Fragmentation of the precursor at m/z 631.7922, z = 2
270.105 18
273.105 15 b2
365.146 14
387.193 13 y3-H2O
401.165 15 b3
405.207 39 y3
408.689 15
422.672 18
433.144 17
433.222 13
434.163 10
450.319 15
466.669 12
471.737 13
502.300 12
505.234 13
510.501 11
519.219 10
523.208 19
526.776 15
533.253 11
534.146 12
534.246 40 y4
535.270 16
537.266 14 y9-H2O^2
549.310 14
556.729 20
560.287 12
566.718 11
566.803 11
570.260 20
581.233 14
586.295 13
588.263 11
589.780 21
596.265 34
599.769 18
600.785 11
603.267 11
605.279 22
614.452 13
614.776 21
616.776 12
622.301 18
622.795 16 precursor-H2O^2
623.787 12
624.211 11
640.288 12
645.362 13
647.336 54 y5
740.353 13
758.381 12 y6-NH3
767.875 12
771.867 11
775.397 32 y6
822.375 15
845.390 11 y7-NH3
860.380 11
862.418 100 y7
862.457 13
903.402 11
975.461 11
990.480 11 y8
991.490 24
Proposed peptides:
#1 [+42.0106]-ETQSQLETER: 0.85
Calculated mass: 1261.5786 Da; Precursor error: -6.9 ppm; Explained intensity: 33%; Organism: Homo sapiens; Observed mass: 1261.570 Da

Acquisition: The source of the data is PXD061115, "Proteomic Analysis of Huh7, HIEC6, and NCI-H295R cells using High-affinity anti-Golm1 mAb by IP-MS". The specimen is from Homo sapiens. Peptides were generated by digestion with trypsin. The peptides were measured on Bruker Daltonics timsTOF series.